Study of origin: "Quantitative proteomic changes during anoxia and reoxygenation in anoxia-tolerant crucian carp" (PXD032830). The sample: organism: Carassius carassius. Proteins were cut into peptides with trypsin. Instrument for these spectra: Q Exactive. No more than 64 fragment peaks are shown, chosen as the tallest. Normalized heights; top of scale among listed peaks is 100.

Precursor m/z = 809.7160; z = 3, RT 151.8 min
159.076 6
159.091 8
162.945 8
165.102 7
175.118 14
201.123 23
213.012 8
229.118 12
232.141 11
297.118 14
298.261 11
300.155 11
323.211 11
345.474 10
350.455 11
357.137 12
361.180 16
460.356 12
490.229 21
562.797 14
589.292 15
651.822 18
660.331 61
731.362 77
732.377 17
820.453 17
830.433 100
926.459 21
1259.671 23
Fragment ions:
y8 830.43
y7 731.36
y6 660.33
int(VE-CO) 201.12
y4 490.23
y3 361.18
y5 589.29
y1 175.12
int(VE) 229.12
b4-H2O 357.14
y2 232.14
int(LAD) 300.16
b2 159.08
Potential peptides:
#1 SASEM(+15.99)VLADDNFSTIVAAVEEGR (likely, 80%)
#2 SASEMVLSDDNFSTIVAAVEEGR (long shot, 10%)
The fragments do not clearly separate these candidates.
Precursor neutral mass: 2426.126 Da